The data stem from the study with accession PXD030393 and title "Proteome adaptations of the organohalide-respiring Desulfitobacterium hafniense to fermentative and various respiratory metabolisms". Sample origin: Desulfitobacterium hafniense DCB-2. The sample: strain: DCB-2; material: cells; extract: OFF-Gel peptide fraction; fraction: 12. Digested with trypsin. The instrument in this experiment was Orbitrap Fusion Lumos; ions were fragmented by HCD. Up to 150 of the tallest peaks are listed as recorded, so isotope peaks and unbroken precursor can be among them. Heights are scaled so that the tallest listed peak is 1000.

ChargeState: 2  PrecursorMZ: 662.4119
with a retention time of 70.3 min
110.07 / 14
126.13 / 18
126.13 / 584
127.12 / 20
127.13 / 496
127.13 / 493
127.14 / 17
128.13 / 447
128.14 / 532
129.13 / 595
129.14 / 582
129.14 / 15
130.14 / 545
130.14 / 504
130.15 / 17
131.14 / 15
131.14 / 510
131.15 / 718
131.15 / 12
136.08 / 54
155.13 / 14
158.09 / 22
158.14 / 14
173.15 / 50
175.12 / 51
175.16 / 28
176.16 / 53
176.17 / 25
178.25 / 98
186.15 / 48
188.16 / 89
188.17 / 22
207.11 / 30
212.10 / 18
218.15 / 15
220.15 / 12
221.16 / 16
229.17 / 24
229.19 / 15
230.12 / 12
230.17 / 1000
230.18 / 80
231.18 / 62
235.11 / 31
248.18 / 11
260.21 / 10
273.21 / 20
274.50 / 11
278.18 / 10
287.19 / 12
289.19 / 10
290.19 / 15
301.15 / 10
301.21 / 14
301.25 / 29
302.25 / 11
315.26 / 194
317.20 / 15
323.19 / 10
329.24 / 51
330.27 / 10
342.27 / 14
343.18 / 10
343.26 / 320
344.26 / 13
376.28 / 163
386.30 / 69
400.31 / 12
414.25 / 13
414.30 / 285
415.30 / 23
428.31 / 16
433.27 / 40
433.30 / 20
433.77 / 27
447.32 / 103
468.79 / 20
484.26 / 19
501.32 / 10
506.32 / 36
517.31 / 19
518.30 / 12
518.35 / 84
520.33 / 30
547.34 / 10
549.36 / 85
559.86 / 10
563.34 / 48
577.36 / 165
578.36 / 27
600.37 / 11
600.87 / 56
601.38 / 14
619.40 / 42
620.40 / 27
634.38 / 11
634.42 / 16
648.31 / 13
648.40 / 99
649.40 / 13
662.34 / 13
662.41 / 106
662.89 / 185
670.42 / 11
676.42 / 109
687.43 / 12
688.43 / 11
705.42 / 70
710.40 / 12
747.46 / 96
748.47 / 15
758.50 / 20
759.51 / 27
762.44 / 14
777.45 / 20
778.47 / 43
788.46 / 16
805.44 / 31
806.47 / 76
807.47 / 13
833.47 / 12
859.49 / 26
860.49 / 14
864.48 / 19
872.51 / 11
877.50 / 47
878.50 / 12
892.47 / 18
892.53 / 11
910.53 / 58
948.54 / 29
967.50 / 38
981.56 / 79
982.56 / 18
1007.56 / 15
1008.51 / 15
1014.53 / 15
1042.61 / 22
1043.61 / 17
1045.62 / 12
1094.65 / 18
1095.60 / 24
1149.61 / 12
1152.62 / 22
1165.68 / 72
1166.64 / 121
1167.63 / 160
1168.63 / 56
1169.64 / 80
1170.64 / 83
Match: (+229.16)-LAYAGTAAK(+229.16)
How sure: secure
Modified residues: a TMT 6/10/11-plex tag on the N-terminus and a TMT 6/10/11-plex tag on K9
Chemical formula: C55[13C]8H104N12[15N]2O16
Calculated mass: 1322.7964 Da
Matched intensity: 79%
Backbone bonds with an ion: 8 of 8
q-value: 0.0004
From protein: Gamma-glutamyl phosphate reductase (proA, B8FUB6)
Measured neutral mass: 1322.809 Da
Order taken from the database: none
Identified fragments:
| m/z | ion |
|---|---|
| 376.28 | y_1+ |
| 447.32 | y_2+ |
| 518.35 | y_3+ |
| 619.40 | y_4+ |
| 676.42 | y_5+ |
| 747.46 | y_6+ |
| 910.53 | y_7+ |
| 981.56 | y_8+ |
| 343.26 | b_1+ |
| 414.30 | b_2+ |
| 577.36 | b_3+ |
| 648.40 | b_4+ |
| 705.42 | b_5+ |
| 806.47 | b_6+ |
| 877.50 | b_7+ |
| 948.54 | b_8+ |
| 788.46 | b_6-H2O+ |
| 859.49 | b_7-H2O+ |
| 315.26 | a_1+ |
| 386.30 | a_2+ |
| 549.36 | a_3+ |
| 620.40 | a_4+ |
| 778.47 | a_6+ |
| 662.41 | precursor++ |
| 207.11 | AY-CO internal |
| 212.10 | AGT-H2O internal |
| 230.12 | AGT internal |
| 235.11 | AY internal |
| 301.15 | AGTA internal |
| 136.08 | immonium Y |
| 230.17 | tag ion |
| 126.13 | reporter |
| 126.13 | reporter |
| 127.12 | reporter |
| 127.13 | reporter |
| 127.13 | reporter |
| 127.14 | reporter |
| 128.13 | reporter |
| 128.14 | reporter |
| 129.13 | reporter |
| 129.14 | reporter |
| 129.14 | reporter |
| 130.14 | reporter |
| 130.14 | reporter |
| 130.15 | reporter |
| 131.14 | reporter |
| 131.14 | reporter |
| 131.15 | reporter |
| 131.15 | reporter |
| 231.18 | tag ion 13C |
| 344.26 | b_1+ 13C |
| 415.30 | b_2+ 13C |
| 578.36 | b_3+ 13C |
| 649.40 | b_4+ 13C |
| 748.47 | y_6+ 13C |
| 807.47 | b_6+ 13C |
| 860.49 | b_7-H2O+ 13C |
| 878.50 | b_7+ 13C |
| 982.56 | y_8+ 13C |